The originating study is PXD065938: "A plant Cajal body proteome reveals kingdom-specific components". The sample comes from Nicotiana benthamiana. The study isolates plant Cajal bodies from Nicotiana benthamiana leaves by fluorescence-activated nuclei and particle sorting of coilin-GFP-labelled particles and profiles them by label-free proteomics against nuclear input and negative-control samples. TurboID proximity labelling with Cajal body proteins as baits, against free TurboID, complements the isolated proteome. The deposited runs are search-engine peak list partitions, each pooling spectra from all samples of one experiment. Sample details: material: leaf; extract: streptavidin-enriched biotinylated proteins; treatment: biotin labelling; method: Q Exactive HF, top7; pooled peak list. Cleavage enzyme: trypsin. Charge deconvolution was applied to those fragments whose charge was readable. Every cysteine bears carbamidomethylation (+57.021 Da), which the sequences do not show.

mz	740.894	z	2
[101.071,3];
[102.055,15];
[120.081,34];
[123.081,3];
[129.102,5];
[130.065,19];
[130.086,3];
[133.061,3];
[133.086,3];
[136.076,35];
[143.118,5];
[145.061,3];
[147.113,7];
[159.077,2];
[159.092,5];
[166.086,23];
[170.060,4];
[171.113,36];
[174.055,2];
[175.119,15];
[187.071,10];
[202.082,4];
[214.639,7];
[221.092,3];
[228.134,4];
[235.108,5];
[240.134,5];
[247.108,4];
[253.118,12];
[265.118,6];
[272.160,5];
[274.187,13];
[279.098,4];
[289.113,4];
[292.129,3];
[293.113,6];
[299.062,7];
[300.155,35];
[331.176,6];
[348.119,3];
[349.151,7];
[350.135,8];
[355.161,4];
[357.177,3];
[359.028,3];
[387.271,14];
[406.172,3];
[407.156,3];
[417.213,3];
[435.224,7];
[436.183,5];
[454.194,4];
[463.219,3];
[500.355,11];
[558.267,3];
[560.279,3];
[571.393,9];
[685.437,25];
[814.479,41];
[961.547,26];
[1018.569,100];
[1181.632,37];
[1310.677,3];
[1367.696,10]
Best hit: LGEYGFQ[Deamidated]NALIVR
P(correct): 0.99
Formula: C68H105N17O20; Matched intensity: 73%; Protein: Albumin (ALB, P02769); Observed mass: 1479.773 Da
Matched peaks:
[101.071,3] = unassigned;
[102.055,15] = immonium E;
[120.081,34] = immonium F;
[123.081,3] = unassigned;
[129.102,5] = unassigned;
[130.065,19] = unassigned;
[130.086,3] = unassigned;
[133.061,3] = unassigned;
[133.086,3] = unassigned;
[136.076,35] = immonium Y;
[143.118,5] = a2;
[145.061,3] = unassigned;
[147.113,7] = unassigned;
[159.077,2] = int. GE-CO;
[159.092,5] = unassigned;
[166.086,23] = unassigned;
[170.060,4] = unassigned;
[171.113,36] = b2;
[174.055,2] = unassigned;
[175.119,15] = y1;
[187.071,10] = int. GE;
[202.082,4] = unassigned;
[214.639,7] = unassigned;
[221.092,3] = int. YG;
[228.134,4] = unassigned;
[235.108,5] = unassigned;
[240.134,5] = unassigned;
[247.108,4] = unassigned;
[253.118,12] = unassigned;
[265.118,6] = int. EY-CO;
[272.160,5] = a3;
[274.187,13] = y2;
[279.098,4] = unassigned;
[289.113,4] = unassigned;
[292.129,3] = unassigned;
[293.113,6] = int. EY;
[299.062,7] = unassigned;
[300.155,35] = b3;
[331.176,6] = unassigned;
[348.119,3] = unassigned;
[349.151,7] = unassigned;
[350.135,8] = int. GEY;
[355.161,4] = unassigned;
[357.177,3] = unassigned;
[359.028,3] = unassigned;
[387.271,14] = y3;
[406.172,3] = unassigned;
[407.156,3] = int. GEYG;
[417.213,3] = unassigned;
[435.224,7] = a4;
[436.183,5] = unassigned;
[454.194,4] = unassigned;
[463.219,3] = b4;
[500.355,11] = y4;
[558.267,3] = unassigned;
[560.279,3] = unassigned;
[571.393,9] = y5;
[685.437,25] = y6;
[814.479,41] = y7;
[961.547,26] = y8;
[1018.569,100] = y9;
[1181.632,37] = y10;
[1310.677,3] = y11;
[1367.696,10] = y12